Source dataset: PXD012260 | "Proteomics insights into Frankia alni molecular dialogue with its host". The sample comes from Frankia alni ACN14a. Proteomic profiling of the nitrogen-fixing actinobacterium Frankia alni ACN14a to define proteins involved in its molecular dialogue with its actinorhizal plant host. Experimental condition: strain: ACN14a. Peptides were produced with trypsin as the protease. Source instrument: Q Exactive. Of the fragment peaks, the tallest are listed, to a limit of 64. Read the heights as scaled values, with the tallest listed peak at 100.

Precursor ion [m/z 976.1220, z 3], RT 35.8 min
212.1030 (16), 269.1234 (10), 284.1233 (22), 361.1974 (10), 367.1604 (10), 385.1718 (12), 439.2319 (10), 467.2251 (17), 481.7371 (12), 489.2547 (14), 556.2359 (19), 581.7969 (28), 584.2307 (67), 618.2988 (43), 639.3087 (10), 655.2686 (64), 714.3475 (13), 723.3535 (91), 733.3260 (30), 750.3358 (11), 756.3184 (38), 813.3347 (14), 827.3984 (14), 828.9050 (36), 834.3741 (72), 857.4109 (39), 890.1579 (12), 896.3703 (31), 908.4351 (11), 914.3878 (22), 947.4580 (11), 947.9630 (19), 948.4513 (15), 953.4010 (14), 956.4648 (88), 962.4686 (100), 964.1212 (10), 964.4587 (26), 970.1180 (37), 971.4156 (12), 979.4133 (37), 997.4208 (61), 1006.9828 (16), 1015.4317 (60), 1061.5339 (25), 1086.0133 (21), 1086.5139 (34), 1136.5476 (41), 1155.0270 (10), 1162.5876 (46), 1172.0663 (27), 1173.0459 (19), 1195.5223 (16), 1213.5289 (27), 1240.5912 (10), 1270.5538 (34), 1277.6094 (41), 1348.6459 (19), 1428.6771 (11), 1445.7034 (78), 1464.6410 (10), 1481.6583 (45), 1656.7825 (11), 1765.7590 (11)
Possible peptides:
  [Acetyl]-TTSDHATGTTPTGPNPADTVKTDEQWR 99%
PTMs: acetylation on the N-terminus; Monoisotopic mass: 2925.3377 Da; Error: +2.2 ppm; Backbone bonds with an ion: 20 of 26; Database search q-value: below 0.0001; Protein: Peptide methionine sulfoxide reductase MsrB (msrB, Q0RJ96); Species: Frankia alni; Observed mass: 2925.344 Da; Order taken from the database: T1-D4, P11-T12, P14-N15, W26-R27
Ion assignments: 361.1974 = y2 | 489.2547 = y3 | 618.2988 = y4 | 733.3260 = y5 | 834.3741 = y6 | 962.4686 = y7 | 481.7371 = y7^2 | 1061.5339 = y8 | 1162.5876 = y9 | 581.7969 = y9^2 | 1277.6094 = y10 | 639.3087 = y10^2 | 1348.6459 = y11 | 1445.7034 = y12 | 723.3535 = y12^2 | 1656.7825 = y14 | 828.9050 = y14^2 | 857.4109 = y15^2 | 956.4648 = y17^2 | 1006.9828 = y18^2 | 1086.0133 = y20^2 | 1136.5476 = y21^2 | 1172.0663 = y22^2 | 1240.5912 = y23^2 | 584.2307 = b5 | 655.2686 = b6 | 756.3184 = b7 | 813.3347 = b8 | 914.3878 = b9 | 1015.4317 = b10 | 1213.5289 = b12 | 1270.5538 = b13 | 1481.6583 = b15 | 1155.0270 = b23^2 | 1428.6771 = y12-NH3 | 714.3475 = y12-H2O^2 | 947.4580 = y17-H2O^2 | 896.3703 = b9-H2O | 997.4208 = b10-H2O | 1195.5223 = b12-H2O | 1464.6410 = b15-NH3 | 556.2359 = a5 | 970.1180 = p-H2O^3 | 212.1030 = PN internal | 269.1234 = GPN internal | 284.1233 = PAD internal | 385.1718 = PADT internal | 467.2251 = PTGPN internal | 947.9630 = y17-H2O^2 13C | 1086.5139 = y20^2 13C